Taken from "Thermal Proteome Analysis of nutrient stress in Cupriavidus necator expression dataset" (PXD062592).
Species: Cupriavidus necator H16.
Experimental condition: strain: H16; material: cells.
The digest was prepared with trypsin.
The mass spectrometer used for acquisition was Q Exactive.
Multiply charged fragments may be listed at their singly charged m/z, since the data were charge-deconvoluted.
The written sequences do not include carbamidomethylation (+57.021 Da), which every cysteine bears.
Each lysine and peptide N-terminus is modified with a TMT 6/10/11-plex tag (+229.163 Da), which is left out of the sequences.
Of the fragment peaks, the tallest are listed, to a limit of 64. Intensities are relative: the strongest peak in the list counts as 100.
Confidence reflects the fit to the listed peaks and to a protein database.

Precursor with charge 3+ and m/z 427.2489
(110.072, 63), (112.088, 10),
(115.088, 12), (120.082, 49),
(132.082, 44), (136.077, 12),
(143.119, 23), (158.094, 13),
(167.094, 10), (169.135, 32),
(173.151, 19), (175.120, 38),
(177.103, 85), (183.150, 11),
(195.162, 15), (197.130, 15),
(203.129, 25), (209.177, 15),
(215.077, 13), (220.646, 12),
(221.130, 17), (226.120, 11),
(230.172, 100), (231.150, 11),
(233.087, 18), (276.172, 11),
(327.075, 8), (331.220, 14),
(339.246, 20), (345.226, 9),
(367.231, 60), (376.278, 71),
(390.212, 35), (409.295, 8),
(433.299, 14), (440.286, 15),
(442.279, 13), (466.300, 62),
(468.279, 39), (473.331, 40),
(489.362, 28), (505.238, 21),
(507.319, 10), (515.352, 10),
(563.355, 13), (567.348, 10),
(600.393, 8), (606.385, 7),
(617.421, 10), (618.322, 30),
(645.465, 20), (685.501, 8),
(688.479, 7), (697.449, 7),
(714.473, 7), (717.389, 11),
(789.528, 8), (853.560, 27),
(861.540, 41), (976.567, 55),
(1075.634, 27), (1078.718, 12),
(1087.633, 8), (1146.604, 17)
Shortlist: {"HVPVLDSGAR": "confident, 99%"}
Molecular formula: C53[13C]4H95N16[15N]O16
Monoisotopic mass: 1278.7247 Da
Precursor error: +0.1 ppm
Intensity explained: 31%
Bonds covered: 7 of 9
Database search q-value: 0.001
Protein: Sulfate-binding protein (cysP, Q0K9H7)
Location: 186-195
Taxon: Cupriavidus necator
Neutral mass: 1278.725 Da
Order not shown by the fragments: S7-A9
Peaks accounted for:
(110.072, 63) "imm. H", (112.088, 10) "imm. R-NH3",
(115.088, 12) "none", (120.082, 49) "none",
(132.082, 44) "none", (136.077, 12) "none",
(143.119, 23) "none", (158.094, 13) "y(1)-NH3",
(167.094, 10) "none", (169.135, 32) "none",
(173.151, 19) "none", (175.120, 38) "y(1)",
(177.103, 85) "none", (183.150, 11) "none",
(195.162, 15) "none", (197.130, 15) "none",
(203.129, 25) "none", (209.177, 15) "none",
(215.077, 13) "none", (220.646, 12) "none",
(221.130, 17) "none", (226.120, 11) "none",
(230.172, 100) "whole tag", (231.150, 11) "none",
(233.087, 18) "none", (276.172, 11) "none",
(327.075, 8) "none", (331.220, 14) "none",
(339.246, 20) "none", (345.226, 9) "none",
(367.231, 60) "b(1)", (376.278, 71) "none",
(390.212, 35) "y(4)", (409.295, 8) "none",
(433.299, 14) "none", (440.286, 15) "none",
(442.279, 13) "none", (466.300, 62) "b(2)",
(468.279, 39) "none", (473.331, 40) "none",
(489.362, 28) "none", (505.238, 21) "y(5)",
(507.319, 10) "none", (515.352, 10) "none",
(563.355, 13) "b(3)", (567.348, 10) "none",
(600.393, 8) "none", (606.385, 7) "none",
(617.421, 10) "none", (618.322, 30) "y(6)",
(645.465, 20) "none", (685.501, 8) "none",
(688.479, 7) "none", (697.449, 7) "none",
(714.473, 7) "none", (717.389, 11) "y(7)",
(789.528, 8) "none", (853.560, 27) "none",
(861.540, 41) "none", (976.567, 55) "none",
(1075.634, 27) "none", (1078.718, 12) "none",
(1087.633, 8) "none", (1146.604, 17) "none"